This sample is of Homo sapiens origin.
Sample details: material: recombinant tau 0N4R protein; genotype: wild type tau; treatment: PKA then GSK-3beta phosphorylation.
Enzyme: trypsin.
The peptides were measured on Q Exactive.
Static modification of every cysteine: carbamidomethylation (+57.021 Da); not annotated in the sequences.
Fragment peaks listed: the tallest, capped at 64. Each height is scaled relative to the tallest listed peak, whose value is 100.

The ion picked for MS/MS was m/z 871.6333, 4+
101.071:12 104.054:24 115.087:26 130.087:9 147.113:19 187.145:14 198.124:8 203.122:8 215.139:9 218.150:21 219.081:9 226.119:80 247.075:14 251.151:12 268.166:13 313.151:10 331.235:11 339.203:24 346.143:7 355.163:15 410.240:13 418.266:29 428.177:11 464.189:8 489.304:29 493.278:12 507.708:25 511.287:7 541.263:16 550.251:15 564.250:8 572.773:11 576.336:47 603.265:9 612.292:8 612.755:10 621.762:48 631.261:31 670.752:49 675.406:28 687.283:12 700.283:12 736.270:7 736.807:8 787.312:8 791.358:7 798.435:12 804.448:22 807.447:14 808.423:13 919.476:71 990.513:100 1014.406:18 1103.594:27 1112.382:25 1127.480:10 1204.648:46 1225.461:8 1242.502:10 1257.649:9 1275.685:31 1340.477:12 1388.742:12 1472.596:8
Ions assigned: 101.071 imm. Q, 104.054 imm. M, 130.087 y1-NH3, 147.113 y1, 187.145 internal TL-CO, 198.124 internal PQ-CO, 215.139 internal TL, 218.150 y2, 219.081 internal DM-CO, 226.119 internal PQ, 247.075 internal DM, 251.151 b2, 313.151 internal SPQ, 331.235 y3, 339.203 internal PQL, 346.143 internal DMV, 410.240 internal PQLA, 418.266 y4, 428.177 internal DSPQ, 489.304 y5, 511.287 internal PQLAT, 576.336 y6, 603.265 a5, 631.261 b5, 670.752 b12-H3PO4++, 675.406 y7, 700.283 b6-H3PO4, 736.270 b13-H3PO4++, 787.312 b7-H3PO4, 798.435 y16-H2O++, 804.448 y8, 807.447 y16++, 919.476 y9, 990.513 y10, 1103.594 y11, 1112.382 b10-H3PO4, 1204.648 y12, 1225.461 b11-H3PO4, 1275.685 y13
Interpretation: HLS(+79.97)NVS(+79.97)ST(+79.97)GSIDMVDSPQLATLADEVSASLAK
Certainty: 35%
Could also be: HLS(+79.97)NVS(+79.97)STGS(+79.97)IDMVDSPQLATLADEVSASLAK (confidence 20%); HLS(+79.97)NVSS(+79.97)T(+79.97)GSIDMVDSPQLATLADEVSASLAK (confidence 15%); HLS(+79.97)NVSS(+79.97)TGS(+79.97)IDMVDSPQLATLADEVSASLAK (confidence 10%)
Localization is not certain.
Source protein: Microtubule-associated protein tau (MAPT, P10636)
Residues: 724-755
Taxon: Homo sapiens
Observed mass: 3482.504 Da